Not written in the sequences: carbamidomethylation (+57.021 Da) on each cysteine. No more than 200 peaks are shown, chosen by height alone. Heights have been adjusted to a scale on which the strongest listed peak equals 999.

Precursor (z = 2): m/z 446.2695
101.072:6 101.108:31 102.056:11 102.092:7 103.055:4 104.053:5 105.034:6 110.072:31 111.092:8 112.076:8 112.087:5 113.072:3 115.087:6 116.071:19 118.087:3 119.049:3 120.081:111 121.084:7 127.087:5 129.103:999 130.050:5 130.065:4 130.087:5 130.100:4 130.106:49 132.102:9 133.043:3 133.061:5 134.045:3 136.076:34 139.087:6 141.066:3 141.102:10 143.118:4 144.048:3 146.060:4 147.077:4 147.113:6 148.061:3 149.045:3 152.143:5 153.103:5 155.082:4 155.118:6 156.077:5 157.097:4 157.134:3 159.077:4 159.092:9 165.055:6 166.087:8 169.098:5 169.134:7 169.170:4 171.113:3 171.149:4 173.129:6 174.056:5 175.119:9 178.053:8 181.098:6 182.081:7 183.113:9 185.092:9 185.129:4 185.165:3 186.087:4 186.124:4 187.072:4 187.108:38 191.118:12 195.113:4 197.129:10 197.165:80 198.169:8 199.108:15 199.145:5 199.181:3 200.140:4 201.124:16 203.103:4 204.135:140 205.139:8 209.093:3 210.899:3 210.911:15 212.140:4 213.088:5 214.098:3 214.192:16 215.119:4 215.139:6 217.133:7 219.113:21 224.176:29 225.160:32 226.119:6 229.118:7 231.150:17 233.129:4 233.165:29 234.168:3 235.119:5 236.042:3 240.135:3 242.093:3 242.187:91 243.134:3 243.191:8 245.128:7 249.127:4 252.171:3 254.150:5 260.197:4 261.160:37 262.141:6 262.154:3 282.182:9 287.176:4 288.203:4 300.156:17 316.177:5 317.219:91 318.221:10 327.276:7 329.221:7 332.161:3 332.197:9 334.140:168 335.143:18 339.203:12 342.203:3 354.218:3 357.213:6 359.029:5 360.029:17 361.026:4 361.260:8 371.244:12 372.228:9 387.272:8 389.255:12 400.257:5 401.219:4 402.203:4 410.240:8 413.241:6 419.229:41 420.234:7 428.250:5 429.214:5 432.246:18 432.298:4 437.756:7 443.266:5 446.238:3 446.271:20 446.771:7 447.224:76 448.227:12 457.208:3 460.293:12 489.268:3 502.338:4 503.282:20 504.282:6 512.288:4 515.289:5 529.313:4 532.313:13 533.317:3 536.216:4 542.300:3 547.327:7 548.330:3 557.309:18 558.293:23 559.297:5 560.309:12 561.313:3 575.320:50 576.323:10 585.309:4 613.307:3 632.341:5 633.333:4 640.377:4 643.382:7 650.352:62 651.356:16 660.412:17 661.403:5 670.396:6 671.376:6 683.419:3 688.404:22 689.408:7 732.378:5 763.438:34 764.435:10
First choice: KLFADLKG (99%)
Mods: none | Calculated monoisotopic mass: 890.5226 Da | Bond coverage: 6 of 7 | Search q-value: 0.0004
Fragment annotation: 101.108 [a1]; 120.081 [imm. F]; 121.084 [imm. F 13C]; 186.124 [y2-18]; 187.108 [y2-17]; 204.135 [y2]; 205.139 [y2 13C]; 214.192 [a2]; 224.176 [b2-18]; 225.160 [b2-17]; 242.187 [b2]; 243.191 [b2 13C]; 300.156 [int. ADL]; 317.219 [y3]; 318.221 [y3 13C]; 332.197 [int. LFA]; 334.140 [int. FAD]; 335.143 [int. FAD 13C]; 357.213 [int. DLK]; 361.260 [a3]; 371.244 [b3-18]; 372.228 [b3-17]; 389.255 [b3]; 428.250 [int. ADLK]; 432.246 [y4]; 432.298 [a4]; 437.756 [precursor-17(2+)]; 443.266 [b4-17]; 446.271 [precursor(2+)]; 446.771 [precursor(2+) 13C]; 447.224 [int. LFAD]; 448.227 [int. LFAD 13C]; 460.293 [b4]; 503.282 [y5]; 504.282 [y5 13C]; 547.327 [a5]; 548.330 [a5 13C]; 557.309 [b5-18]; 558.293 [b5-17]; 559.297 [b5-17 13C]; 575.320 [b5]; 576.323 [b5 13C]; 632.341 [y6-18]; 650.352 [y6]; 651.356 [y6 13C]; 660.412 [a6]; 670.396 [b6-18]; 671.376 [b6-17]; 688.404 [b6]; 689.408 [b6 13C]; 763.438 [y7]; 764.435 [y7 13C]

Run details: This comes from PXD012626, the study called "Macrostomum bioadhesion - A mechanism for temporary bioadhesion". The sample derives from Macrostomum lignano. Conditions of this sample: strain: DV1; material: tail tissue; extract: deglycosylated. The digesting enzyme was Lys-N. Fragment spectra were generated by HCD and measured on Q Exactive.